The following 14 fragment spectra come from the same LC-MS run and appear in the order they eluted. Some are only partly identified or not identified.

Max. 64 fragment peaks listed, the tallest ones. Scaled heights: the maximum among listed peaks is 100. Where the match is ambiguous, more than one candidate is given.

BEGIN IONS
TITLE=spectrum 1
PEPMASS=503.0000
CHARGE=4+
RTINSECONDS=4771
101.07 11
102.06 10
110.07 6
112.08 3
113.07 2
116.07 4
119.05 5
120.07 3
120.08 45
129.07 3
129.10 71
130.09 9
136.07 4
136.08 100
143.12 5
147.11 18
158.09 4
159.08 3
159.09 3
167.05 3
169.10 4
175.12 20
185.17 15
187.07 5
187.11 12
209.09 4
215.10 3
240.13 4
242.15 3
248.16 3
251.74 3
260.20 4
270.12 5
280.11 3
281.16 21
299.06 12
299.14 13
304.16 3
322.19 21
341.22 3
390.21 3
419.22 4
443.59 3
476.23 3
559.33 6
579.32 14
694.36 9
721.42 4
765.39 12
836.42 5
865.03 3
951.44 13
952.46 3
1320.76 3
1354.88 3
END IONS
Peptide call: YYKNKFDVDAADEKFR [90%]
Backbone bonds with an ion: 7 of 15
Peak annotations:
- 102.06: E immonium
- 120.08: F immonium
- 136.08: Y immonium
- 158.09: y1-NH3
- 159.08: internal DA-CO
- 175.12: y1
- 187.07: internal DA
- 187.11: internal DV-CO
- 215.10: internal DV
- 281.16: y4-H2O++
- 299.14: a2
- 322.19: y2
- 390.21: internal NKF
- 476.23: y8++
- 579.32: y4
- 694.36: y5
- 765.39: y6
- 836.42: y7
- 951.44: y8

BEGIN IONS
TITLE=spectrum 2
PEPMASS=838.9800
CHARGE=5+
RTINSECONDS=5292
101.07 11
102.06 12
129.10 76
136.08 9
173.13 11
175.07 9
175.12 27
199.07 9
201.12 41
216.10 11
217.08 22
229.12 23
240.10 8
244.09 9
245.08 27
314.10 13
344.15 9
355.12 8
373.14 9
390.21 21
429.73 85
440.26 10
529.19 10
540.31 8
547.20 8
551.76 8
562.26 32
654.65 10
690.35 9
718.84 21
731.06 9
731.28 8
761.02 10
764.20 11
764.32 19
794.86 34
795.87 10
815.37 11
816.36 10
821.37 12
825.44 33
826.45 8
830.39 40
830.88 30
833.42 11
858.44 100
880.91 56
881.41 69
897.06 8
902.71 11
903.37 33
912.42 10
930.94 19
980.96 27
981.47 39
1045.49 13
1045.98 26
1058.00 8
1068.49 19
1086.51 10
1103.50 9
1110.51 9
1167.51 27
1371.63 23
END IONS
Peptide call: DSENTPVKGGTVADLDEQDEETVTAGGKEDEDPAKGDQSR selected as M+1 [80%] or DSENTPVKGGTVADLDEQ(deam)DEETVTAGGKEDEDPAKGDQSR [10%]
A deamidated peptide is hard to tell from a heavier isotope of the unmodified one.
Peak annotations, taking the likeliest candidate:
- 101.07: Q immonium
- 102.06: E immonium
- 173.13: internal TV-CO
- 175.07: a2
- 175.12: y1
- 199.07: internal SE-H2O
- 201.12: internal TV
- 216.10: internal NT
- 217.08: internal SE
- 229.12: internal DL
- 244.09: internal EN
- 245.08: internal DE
- 314.10: b3-H2O
- 344.15: internal DLD
- 355.12: internal DEQ-H2O
- 373.14: internal DEQ
- 390.21: y3
- 429.73: y8++
- 529.19: b5-H2O
- 540.31: internal PVKGGT
- 547.20: b5
- 551.76: y10++
- 562.26: y5
- 690.35: y6
- 794.86: y15++
- 821.37: y23+++
- 830.39: y16++
- 858.44: y8
- 880.91: y17++
- 881.41: y17++ isotope
- 902.71: y25+++
- 980.96: y19++
- 981.47: y19++ isotope
- 1045.49: y20++
- 1045.98: y20++ isotope
- 1068.49: b11-H2O
- 1086.51: b11
- 1167.51: y22++
- 1371.63: b14

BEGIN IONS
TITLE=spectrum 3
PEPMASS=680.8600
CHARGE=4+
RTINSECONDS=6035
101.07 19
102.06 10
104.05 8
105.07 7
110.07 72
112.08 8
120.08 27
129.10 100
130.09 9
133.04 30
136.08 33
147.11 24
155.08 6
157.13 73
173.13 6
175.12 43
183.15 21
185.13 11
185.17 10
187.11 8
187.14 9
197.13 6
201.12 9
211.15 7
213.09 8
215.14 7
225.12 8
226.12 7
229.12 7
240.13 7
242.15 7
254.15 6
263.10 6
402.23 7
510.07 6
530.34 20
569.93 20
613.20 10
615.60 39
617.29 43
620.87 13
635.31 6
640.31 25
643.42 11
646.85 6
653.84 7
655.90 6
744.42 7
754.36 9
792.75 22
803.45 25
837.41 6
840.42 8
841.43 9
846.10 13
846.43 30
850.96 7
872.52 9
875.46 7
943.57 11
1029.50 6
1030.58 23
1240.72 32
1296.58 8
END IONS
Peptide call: ALC(cam)AEADRLQQSHPLSATQIQVKR [90%]
Backbone bonds with an ion: 9 of 23
Peak annotations:
- 101.07: Q immonium
- 110.07: H immonium
- 133.04: C(cam) immonium
- 157.13: a2
- 175.12: y1
- 185.13: b2
- 530.34: y4
- 620.87: y11++
- 643.42: y5
- 792.75: y21+++
- 837.41: b15-NH3++
- 846.10: y22+++
- 846.43: y22+++ isotope
- 872.52: y7
- 943.57: y8
- 1030.58: y9
- 1240.72: y11

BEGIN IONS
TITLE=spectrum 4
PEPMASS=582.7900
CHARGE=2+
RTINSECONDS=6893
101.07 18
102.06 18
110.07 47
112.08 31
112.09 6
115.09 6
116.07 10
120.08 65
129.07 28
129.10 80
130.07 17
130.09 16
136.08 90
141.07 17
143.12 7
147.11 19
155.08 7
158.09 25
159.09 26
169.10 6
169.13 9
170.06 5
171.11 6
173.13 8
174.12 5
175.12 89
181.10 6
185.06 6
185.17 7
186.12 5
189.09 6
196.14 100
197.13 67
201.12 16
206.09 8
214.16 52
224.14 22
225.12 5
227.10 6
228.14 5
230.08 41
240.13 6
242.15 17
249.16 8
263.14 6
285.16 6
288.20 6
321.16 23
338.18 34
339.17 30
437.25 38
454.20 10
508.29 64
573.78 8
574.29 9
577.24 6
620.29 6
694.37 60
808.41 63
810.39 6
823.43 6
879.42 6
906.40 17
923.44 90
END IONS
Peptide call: QLN(deam)NWAVYR [90%]
Backbone bonds with an ion: 7 of 8
Peak annotations:
- 101.07: a1
- 112.09: R-NH3 immonium
- 136.08: Y immonium
- 143.12: internal AV-CO
- 158.09: y1-NH3
- 159.09: W immonium
- 171.11: internal AV
- 175.12: y1
- 214.16: a2
- 224.14: b2-H2O
- 225.12: b2-NH3
- 230.08: internal N(deam)N
- 242.15: b2
- 263.14: internal VY
- 321.16: y2-NH3
- 338.18: y2
- 339.17: b3-H2O
- 437.25: y3
- 454.20: b4-NH3
- 508.29: y4
- 573.78: precursor-H2O++
- 574.29: precursor-H2O++ isotope
- 694.37: y5
- 808.41: y6
- 923.44: y7

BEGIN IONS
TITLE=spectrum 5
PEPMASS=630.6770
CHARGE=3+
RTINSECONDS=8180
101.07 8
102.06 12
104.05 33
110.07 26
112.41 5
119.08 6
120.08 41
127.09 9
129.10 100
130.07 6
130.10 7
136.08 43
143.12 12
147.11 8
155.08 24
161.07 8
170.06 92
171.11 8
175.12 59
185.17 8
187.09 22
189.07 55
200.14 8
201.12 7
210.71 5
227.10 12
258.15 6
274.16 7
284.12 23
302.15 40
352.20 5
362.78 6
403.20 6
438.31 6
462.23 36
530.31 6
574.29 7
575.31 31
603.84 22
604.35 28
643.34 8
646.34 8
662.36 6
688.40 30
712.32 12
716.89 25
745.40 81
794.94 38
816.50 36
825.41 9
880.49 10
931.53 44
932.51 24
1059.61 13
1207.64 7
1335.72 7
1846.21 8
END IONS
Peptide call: MGIVGPEFKDKLLSAER [99%]
Backbone bonds with an ion: 13 of 16
Peak annotations:
- 102.06: E immonium
- 104.05: M immonium
- 120.08: F immonium
- 127.09: internal GP-CO
- 143.12: internal GI-CO
- 155.08: internal GP
- 161.07: a2
- 171.11: internal GI
- 175.12: y1
- 189.07: b2
- 201.12: internal LS
- 227.10: internal PE
- 274.16: a3
- 284.12: internal GPE
- 302.15: b3
- 462.23: y4
- 530.31: y9++
- 575.31: y5
- 603.84: y10++
- 604.35: y10++ isotope
- 688.40: y6
- 716.89: y12++
- 745.40: y13++
- 794.94: y14++
- 816.50: y7
- 931.53: y8
- 1059.61: y9
- 1335.72: y11

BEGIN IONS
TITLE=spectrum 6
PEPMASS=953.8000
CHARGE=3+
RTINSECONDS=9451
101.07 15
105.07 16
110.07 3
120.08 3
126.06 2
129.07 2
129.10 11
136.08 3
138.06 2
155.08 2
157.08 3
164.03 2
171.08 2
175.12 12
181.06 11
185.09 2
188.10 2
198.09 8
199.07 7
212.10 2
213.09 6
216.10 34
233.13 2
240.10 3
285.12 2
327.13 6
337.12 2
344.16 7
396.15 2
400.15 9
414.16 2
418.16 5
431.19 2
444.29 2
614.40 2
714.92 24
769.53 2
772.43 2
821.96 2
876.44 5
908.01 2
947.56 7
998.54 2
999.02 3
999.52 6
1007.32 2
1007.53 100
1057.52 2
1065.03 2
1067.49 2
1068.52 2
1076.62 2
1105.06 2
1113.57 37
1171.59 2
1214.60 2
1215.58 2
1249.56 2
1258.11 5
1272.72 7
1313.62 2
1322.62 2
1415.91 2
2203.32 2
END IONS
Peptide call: SQQSSDPDPNC(cam)VDRPVEGYLAVAVVR selected as M+1 [90%]
Backbone bonds with an ion: 15 of 25
Peak annotations:
- 101.07: Q immonium
- 136.08: Y immonium
- 175.12: y1
- 185.09: internal DP-CO
- 188.10: a2
- 198.09: b2-H2O
- 199.07: b2-NH3
- 212.10: internal PN
- 213.09: internal DP
- 216.10: b2
- 327.13: b3-NH3
- 344.16: b3
- 414.16: b4-NH3
- 418.16: internal QSSD
- 431.19: b4
- 444.29: y4
- 614.40: y6
- 714.92: y13++
- 772.43: y14++
- 821.96: y15++
- 947.56: y9
- 998.54: y18-H2O++
- 999.02: y18-NH3++
- 999.52: y18-NH3++ isotope
- 1007.53: y18++
- 1065.03: y19++
- 1076.62: y10
- 1105.06: y20-NH3++
- 1113.57: y20++
- 1214.60: y22++
- 1258.11: y23++
- 1272.72: y12
- 1313.62: y24-NH3++

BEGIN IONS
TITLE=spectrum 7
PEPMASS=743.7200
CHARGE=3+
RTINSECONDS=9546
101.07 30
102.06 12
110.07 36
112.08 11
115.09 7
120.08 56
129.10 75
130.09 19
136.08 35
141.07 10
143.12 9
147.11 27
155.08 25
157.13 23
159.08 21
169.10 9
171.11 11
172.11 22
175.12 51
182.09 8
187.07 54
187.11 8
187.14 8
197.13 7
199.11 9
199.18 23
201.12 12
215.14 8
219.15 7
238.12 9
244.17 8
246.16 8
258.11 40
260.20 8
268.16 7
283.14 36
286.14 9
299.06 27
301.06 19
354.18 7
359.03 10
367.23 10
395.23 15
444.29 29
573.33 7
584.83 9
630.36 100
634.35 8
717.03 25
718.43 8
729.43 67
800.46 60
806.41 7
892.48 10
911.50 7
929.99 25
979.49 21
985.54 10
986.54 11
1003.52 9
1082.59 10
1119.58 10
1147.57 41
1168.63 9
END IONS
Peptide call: GEAITLRFDGSPGQAVGEVVAR [90%]
Backbone bonds with an ion: 13 of 21
Peak annotations:
- 101.07: Q immonium
- 102.06: E immonium
- 120.08: F immonium
- 143.12: internal AV-CO
- 155.08: internal PG
- 159.08: a2
- 171.11: internal AV
- 175.12: y1
- 187.07: b2
- 187.14: internal IT-CO
- 197.13: internal IT-H2O
- 215.14: internal IT
- 246.16: y2
- 258.11: b3
- 283.14: internal PGQ
- 286.14: internal VGE
- 354.18: internal PGQA
- 444.29: y4
- 573.33: y5
- 630.36: y6
- 729.43: y7
- 800.46: y8
- 911.50: y9-NH3
- 929.99: y18++
- 985.54: y10
- 986.54: y19++
- 1003.52: b9
- 1082.59: y11
- 1119.58: a11
- 1147.57: b11

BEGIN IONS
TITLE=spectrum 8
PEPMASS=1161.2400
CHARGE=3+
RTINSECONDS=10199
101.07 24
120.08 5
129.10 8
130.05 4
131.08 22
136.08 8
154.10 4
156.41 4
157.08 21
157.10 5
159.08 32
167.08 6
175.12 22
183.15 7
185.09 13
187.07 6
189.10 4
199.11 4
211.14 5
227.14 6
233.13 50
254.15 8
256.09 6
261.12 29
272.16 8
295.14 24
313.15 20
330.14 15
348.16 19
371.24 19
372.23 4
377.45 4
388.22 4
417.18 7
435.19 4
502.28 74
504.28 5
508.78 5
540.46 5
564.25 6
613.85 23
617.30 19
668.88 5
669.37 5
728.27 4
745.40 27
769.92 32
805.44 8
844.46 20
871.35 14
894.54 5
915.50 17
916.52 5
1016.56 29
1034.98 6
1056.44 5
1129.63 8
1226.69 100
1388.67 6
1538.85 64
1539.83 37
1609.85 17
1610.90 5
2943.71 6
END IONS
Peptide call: SALPYSSFSSDQGLGESSAAPSQPITAVKDMPVR selected as M+1 [85%]
Backbone bonds with an ion: 14 of 33
Peak annotations:
- 101.07: Q immonium
- 120.08: F immonium
- 131.08: a2
- 136.08: Y immonium
- 157.10: internal PS-CO
- 159.08: b2
- 167.08: internal PS-H2O
- 175.12: y1
- 183.15: internal LP-CO
- 185.09: internal PS
- 187.07: internal GE
- 211.14: internal LP
- 233.13: internal PY-CO
- 254.15: b3-H2O
- 261.12: internal PY
- 272.16: b3
- 295.14: internal PSQ-H2O
- 313.15: internal PSQ
- 330.14: internal PYS-H2O
- 348.16: internal PYS
- 371.24: y3
- 435.19: internal PYSS
- 502.28: y4
- 508.78: y9++
- 613.85: y11++
- 617.30: y5
- 668.88: y12-H2O++
- 669.37: y12-NH3++
- 745.40: y6
- 769.92: y14++
- 805.44: y15++
- 844.46: y7
- 915.50: y8
- 1016.56: y9
- 1129.63: y10
- 1226.69: y11
- 1538.85: y14
- 1609.85: y15

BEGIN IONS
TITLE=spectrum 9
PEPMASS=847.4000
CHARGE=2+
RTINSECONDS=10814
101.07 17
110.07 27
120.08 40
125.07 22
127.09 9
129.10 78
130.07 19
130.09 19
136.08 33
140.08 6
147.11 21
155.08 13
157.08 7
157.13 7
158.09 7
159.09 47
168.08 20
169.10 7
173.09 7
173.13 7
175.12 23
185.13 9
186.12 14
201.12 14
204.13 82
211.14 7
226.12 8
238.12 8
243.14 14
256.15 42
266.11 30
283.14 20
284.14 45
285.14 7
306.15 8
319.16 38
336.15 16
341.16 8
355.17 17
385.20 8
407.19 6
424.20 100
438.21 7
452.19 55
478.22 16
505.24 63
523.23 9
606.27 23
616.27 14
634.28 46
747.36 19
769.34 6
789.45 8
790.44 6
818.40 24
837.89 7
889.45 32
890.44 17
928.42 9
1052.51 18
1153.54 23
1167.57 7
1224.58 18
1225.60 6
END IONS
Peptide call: QGPWATYAAIEWDGK selected as M+1 [85%]
Backbone bonds with an ion: 12 of 14
Peak annotations:
- 101.07: a1
- 127.09: internal GP-CO
- 129.10: y1-H2O
- 130.09: y1-NH3
- 136.08: Y immonium
- 147.11: y1
- 155.08: internal GP
- 157.13: internal AI-CO
- 158.09: a2
- 159.09: W immonium
- 168.08: b2-H2O
- 173.09: internal AT
- 185.13: internal AI
- 186.12: y2-H2O
- 204.13: y2
- 243.14: internal IE
- 256.15: internal PW-CO
- 266.11: b3-NH3
- 283.14: b3
- 284.14: internal PW
- 306.15: internal YAA
- 319.16: y3
- 336.15: internal ATY
- 341.16: internal GPW
- 355.17: internal PWA
- 407.19: internal ATYA
- 452.19: b4-NH3
- 505.24: y4
- 523.23: b5-NH3
- 616.27: y5-H2O
- 634.28: y5
- 747.36: y6
- 818.40: y7
- 837.89: precursor-H2O++
- 889.45: y8
- 928.42: b9-H2O
- 1052.51: y9
- 1153.54: y10
- 1224.58: y11

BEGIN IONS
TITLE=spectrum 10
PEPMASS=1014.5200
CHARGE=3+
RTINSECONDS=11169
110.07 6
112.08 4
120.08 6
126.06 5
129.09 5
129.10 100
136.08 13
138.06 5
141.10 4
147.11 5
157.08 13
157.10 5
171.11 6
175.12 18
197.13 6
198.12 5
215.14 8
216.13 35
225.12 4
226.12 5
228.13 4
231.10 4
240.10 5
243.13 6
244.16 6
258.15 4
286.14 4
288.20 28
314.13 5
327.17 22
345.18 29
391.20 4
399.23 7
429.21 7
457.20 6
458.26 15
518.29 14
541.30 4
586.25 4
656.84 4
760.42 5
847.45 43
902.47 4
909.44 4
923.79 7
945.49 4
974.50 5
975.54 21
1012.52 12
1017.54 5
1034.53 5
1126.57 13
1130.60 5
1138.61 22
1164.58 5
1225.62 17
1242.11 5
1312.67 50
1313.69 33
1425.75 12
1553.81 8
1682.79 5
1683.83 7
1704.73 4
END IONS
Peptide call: SKELTTEIDNNIEQISSYKSEITELR selected as M+1 [90%]
Backbone bonds with an ion: 15 of 25
Peak annotations:
- 136.08: Y immonium
- 175.12: y1
- 197.13: internal LT-H2O
- 198.12: b2-H2O
- 215.14: internal LT
- 216.13: b2
- 225.12: internal EL-H2O
- 228.13: internal NI
- 231.10: internal TE
- 243.13: internal EL
- 258.15: internal KE
- 288.20: y2
- 327.17: b3-H2O
- 345.18: b3
- 457.20: internal IDNN
- 458.26: b4
- 518.29: y4
- 541.30: b5-H2O
- 656.84: y11++
- 760.42: y6
- 847.45: y7
- 975.54: y8
- 1012.52: y17++
- 1126.57: y19++
- 1138.61: y9
- 1312.67: y11
- 1425.75: y12
- 1553.81: y13

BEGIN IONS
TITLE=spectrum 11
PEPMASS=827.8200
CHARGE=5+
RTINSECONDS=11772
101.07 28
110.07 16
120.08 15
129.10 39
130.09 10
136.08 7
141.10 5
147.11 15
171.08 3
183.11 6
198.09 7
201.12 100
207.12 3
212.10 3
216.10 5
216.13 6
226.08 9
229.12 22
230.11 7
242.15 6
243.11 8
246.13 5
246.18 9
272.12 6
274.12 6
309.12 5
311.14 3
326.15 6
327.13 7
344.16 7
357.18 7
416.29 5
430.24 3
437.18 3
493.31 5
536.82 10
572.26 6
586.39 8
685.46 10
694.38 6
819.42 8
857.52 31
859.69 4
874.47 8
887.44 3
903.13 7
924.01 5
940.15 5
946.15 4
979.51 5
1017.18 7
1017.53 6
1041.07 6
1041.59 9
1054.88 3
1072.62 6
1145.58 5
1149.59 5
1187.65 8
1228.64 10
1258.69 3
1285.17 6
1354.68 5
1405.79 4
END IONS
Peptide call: DIQNTQC(cam)LLNVEHLSAGC(cam)PHVTLQFADSKGDVGLGLVK selected as M+1 [60%] or DIQNTQC(cam)LLN(deam)VEHLSAGC(cam)PHVTLQFADSKGDVGLGLVK [20%] or DIQNTQ(deam)C(cam)LLNVEHLSAGC(cam)PHVTLQFADSKGDVGLGLVK [10%]
Peak annotations, taking the likeliest candidate:
- 101.07: Q immonium
- 110.07: H immonium
- 120.08: F immonium
- 129.10: y1-H2O
- 130.09: y1-NH3
- 147.11: y1
- 198.09: internal NT-H2O
- 201.12: a2
- 212.10: internal TQ-H2O
- 216.10: internal NT
- 216.13: internal SK
- 229.12: b2
- 230.11: internal TQ
- 242.15: internal IQ
- 243.11: internal QN
- 246.13: internal C(cam)L-CO
- 246.18: y2
- 272.12: internal GDV
- 274.12: internal C(cam)L
- 326.15: internal QNT-H2O
- 344.16: internal QNT
- 357.18: b3
- 416.29: y4
- 493.31: y10++
- 536.82: y11++
- 572.26: b5
- 586.39: y6
- 685.46: y7
- 694.38: y20+++
- 819.42: y24+++
- 857.52: y9
- 874.47: y17++
- 924.01: y18++
- 1041.07: y20++
- 1072.62: y11
- 1145.58: y32+++
- 1149.59: y22++
- 1187.65: y12
- 1228.64: y24++
- 1258.69: y13
- 1285.17: y25++
- 1405.79: y14

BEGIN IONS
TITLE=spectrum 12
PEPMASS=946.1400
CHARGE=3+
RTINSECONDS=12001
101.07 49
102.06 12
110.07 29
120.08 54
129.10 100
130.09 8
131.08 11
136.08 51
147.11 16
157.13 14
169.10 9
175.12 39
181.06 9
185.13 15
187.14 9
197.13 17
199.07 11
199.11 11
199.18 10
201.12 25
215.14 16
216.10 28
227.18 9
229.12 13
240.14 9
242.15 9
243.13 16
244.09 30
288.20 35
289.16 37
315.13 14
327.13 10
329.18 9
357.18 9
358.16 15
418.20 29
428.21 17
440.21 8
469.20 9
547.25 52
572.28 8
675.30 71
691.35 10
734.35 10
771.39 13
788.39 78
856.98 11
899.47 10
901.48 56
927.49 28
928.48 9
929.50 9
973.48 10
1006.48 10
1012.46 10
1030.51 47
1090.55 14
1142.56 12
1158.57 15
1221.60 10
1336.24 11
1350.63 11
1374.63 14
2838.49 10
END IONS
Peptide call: LTKDFSALESQLQDTQELLQEENR selected as M+1 [80%] or LTKDFSALESQ(deam)LQDTQELLQEENR [5%]
A deamidated peptide is hard to tell from a heavier isotope of the unmodified one.
Peak annotations, taking the likeliest candidate:
- 101.07: Q immonium
- 102.06: E immonium
- 120.08: F immonium
- 175.12: y1
- 187.14: a2
- 197.13: b2-H2O
- 215.14: b2
- 289.16: y2
- 329.18: internal SQL
- 357.18: internal LQD
- 418.20: y3
- 547.25: y4
- 675.30: y5
- 788.39: y6
- 901.48: y7
- 1030.51: y8
- 1158.57: y9
- 1374.63: y11

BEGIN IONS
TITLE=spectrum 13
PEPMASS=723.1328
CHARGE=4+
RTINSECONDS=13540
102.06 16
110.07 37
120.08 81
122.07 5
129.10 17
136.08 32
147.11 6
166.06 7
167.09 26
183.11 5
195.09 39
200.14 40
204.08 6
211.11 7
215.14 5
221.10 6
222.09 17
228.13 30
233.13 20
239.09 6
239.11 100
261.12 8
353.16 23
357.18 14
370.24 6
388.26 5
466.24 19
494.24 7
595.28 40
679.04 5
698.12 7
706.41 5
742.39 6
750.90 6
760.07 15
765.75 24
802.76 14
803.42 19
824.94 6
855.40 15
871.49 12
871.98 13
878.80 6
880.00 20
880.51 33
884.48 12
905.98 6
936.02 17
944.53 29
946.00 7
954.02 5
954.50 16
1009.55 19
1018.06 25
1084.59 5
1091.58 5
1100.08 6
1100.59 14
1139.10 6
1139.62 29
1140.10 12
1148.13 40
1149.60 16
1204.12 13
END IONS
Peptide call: THNLEPYFESFINNLRRRVDQLK [90%]
Backbone bonds with an ion: 10 of 22
Peak annotations:
- 102.06: E immonium
- 110.07: H immonium
- 120.08: F immonium
- 129.10: y1-H2O
- 136.08: Y immonium
- 147.11: y1
- 200.14: internal NL-CO
- 221.10: b2-H2O
- 228.13: internal NL
- 233.13: internal PY-CO
- 239.11: b2
- 261.12: internal PY
- 353.16: b3
- 357.18: internal NLE
- 370.24: y3-H2O
- 388.26: y3
- 466.24: b4
- 494.24: internal HNLE
- 595.28: b5
- 679.04: y16+++
- 706.41: y11++
- 765.75: y18+++
- 855.40: b7
- 871.49: y14-NH3++
- 880.00: y14++
- 880.51: y14++ isotope
- 884.48: y21+++
- 936.02: y15-NH3++
- 944.53: y15++
- 1009.55: y16-NH3++
- 1018.06: y16++
- 1139.10: y18-H2O++
- 1139.62: y18-NH3++
- 1148.13: y18++
- 1204.12: y19-NH3++

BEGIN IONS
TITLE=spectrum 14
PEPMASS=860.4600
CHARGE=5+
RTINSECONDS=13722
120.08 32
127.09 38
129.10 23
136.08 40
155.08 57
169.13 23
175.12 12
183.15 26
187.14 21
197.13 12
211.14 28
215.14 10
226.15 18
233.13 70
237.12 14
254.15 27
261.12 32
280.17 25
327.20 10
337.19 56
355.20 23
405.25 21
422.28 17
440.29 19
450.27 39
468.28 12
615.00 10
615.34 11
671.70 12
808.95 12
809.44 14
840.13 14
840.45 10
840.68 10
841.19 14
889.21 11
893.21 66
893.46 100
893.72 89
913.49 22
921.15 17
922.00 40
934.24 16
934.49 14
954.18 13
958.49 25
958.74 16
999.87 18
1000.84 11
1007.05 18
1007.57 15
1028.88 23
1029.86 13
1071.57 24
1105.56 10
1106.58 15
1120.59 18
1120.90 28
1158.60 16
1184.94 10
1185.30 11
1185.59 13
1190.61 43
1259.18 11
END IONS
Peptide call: GPVTIPYPLFQSHVEDLYVEGLPEGIPFRRPSTYGIPR selected as M+1 [90%]
Backbone bonds with an ion: 16 of 37
Peak annotations:
- 120.08: F immonium
- 127.09: a2
- 136.08: Y immonium
- 155.08: b2
- 169.13: internal PV-CO
- 175.12: y1
- 183.15: internal IP-CO
- 187.14: internal TI-CO
- 197.13: internal PV
- 211.14: internal IP
- 215.14: internal TI
- 226.15: a3
- 233.13: internal PY-CO
- 254.15: b3
- 261.12: internal PY
- 327.20: a4
- 337.19: b4-H2O
- 355.20: b4
- 440.29: a5
- 450.27: b5-H2O
- 468.28: b5
- 615.00: y16+++
- 671.70: y18+++
- 808.95: y14++
- 913.49: y16-NH3++
- 921.15: y24+++
- 922.00: y16++
- 954.18: y25+++
- 999.87: y26+++
- 1007.05: y18++
- 1028.88: y27+++
- 1071.57: y19++
- 1120.59: y29+++
- 1190.61: y31+++
- 1259.18: y22++

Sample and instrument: Sample species: Homo sapiens. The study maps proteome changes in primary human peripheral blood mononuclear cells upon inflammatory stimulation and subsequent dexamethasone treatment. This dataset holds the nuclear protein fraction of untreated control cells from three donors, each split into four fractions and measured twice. Conditions of this sample: material: peripheral blood mononuclear cells; treatment: untreated control; extract: nuclear proteins; method: Q Exactive LC-MS/MS. The proteins underwent trypsin digestion. Which fragmentation method? HCD.